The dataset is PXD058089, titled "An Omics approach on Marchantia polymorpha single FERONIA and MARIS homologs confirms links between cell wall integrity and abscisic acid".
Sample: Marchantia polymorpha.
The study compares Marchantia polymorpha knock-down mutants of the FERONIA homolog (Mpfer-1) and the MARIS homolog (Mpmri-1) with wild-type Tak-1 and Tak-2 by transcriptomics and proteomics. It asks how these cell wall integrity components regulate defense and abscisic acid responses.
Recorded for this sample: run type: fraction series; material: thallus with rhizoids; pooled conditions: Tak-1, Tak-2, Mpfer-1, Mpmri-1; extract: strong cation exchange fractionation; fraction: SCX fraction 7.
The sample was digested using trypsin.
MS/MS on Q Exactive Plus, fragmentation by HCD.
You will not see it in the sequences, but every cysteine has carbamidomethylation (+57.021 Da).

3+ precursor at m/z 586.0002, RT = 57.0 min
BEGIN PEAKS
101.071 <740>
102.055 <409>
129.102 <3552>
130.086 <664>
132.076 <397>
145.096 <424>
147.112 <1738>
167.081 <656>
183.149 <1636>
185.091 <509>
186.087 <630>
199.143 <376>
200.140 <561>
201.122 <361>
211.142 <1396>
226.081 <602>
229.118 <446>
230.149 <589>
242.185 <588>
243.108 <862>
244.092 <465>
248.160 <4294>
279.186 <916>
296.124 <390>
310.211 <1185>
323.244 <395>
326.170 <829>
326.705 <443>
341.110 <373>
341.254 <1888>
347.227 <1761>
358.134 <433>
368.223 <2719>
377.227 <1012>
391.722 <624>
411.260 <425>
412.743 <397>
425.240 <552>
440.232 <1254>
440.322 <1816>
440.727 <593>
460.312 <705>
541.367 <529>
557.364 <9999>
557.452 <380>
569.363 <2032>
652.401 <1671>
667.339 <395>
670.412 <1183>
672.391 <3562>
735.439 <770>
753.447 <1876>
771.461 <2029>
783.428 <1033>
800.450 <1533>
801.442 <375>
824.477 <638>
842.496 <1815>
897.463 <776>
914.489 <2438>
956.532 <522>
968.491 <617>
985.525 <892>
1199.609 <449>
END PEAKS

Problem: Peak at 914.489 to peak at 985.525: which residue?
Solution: For a gap of 71.036, the match is alanine (A), with residue mass 71.037.

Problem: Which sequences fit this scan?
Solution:
1. KLVVETTANQDPLVTK	high

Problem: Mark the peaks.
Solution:
  101.07 imm(Q)
  102.06 imm(E)
  129.10 y1-H2O
  130.09 y1-NH3
  147.11 y1
  183.15 internal PL-CO
  186.09 internal AN
  199.14 internal VV
  201.12 internal VT
  211.14 internal PL
  229.12 internal VE
  230.15 y2-H2O
  242.19 b2
  243.11 internal NQ
  244.09 internal QD
  248.16 y2
  279.19 y5^2
  310.21 internal PLV
  323.24 b3-H2O
  326.17 internal DPL
  326.71 b6-H2O^2
  341.25 b3
  347.23 y3
  358.13 internal NQD
  377.23 b7-H2O^2
  391.72 y7-H2O^2
  411.26 internal PLVT
  412.74 b8-H2O^2
  425.24 internal DPLV
  440.32 b4
  460.31 y4
  541.37 a5
  557.36 y5
  569.36 b5
  652.40 b6-H2O
  670.41 b6
  672.39 y6
  753.45 b7-H2O
  771.46 b7
  783.43 y7-NH3
  800.45 y7
  842.50 b8
  897.46 y8-NH3
  914.49 y8
  956.53 b9
  985.53 y9